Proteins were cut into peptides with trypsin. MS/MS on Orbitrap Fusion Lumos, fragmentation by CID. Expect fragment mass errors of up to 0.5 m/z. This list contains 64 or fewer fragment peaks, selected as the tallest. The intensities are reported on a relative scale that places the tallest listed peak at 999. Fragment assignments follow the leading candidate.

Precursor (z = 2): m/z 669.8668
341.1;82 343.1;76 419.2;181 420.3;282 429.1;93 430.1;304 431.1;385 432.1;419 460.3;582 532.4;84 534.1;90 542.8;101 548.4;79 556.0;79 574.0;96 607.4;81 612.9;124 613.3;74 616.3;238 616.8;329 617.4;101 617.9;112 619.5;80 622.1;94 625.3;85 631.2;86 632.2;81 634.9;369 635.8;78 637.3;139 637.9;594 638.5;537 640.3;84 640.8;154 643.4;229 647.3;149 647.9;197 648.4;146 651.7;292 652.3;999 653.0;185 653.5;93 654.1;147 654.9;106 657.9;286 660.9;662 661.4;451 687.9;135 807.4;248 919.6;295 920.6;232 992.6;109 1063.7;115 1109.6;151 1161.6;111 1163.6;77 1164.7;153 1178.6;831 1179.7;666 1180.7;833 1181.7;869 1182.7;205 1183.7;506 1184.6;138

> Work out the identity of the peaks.
b1 419.2
b2 532.4
y6-NH3 616.3
b3 619.5
p-H2O 2+ 660.9
y8 807.4
b7 992.6
b8 1063.7
b9 1164.7

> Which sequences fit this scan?
1) [TMTpro]-NLSSASQATR [99%]